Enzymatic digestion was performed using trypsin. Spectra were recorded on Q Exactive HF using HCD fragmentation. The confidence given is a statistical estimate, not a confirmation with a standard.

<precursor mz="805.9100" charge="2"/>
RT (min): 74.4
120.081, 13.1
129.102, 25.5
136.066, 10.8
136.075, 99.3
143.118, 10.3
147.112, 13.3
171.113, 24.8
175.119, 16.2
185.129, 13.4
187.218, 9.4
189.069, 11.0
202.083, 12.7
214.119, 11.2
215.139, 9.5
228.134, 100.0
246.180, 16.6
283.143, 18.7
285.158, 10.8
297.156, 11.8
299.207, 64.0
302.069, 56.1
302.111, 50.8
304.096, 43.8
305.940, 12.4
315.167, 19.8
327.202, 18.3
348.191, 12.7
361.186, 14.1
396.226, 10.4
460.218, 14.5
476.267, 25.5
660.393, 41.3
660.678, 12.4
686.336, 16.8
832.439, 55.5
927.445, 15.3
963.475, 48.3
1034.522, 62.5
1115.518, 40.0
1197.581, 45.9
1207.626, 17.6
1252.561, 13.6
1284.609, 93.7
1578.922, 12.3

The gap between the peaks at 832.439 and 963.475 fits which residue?
The distance between the peaks is 131.036, which fits the residue mass of methionine (M), 131.040.

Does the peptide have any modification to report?
Yes, modified as follows: deamidation on N10.

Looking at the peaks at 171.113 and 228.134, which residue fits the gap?
It works out to 57.021, which fits glycine (G) (residue mass 57.021).

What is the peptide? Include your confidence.
VAGVSYAMGN[+0.9840]AITEVK, secure

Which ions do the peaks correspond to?
- b3, 228.134
- Y immonium, 136.075
- y12, 1284.609
- a4, 299.207
- y10, 1034.522
- y8, 832.439
- y9, 963.475
- y11, 1197.581
- int(MGN[+0.9840]), 304.096
- y6, 660.393
- y1-H2O, 129.102
- y4, 476.267
- b2, 171.113
- int(AGVS), 315.167
- b4, 327.202
- y2, 246.180
- int(AI), 185.129
- y1, 147.112
- int(MG), 189.069
- b5-H2O, 396.226
- a2, 143.118
- int(IT), 215.139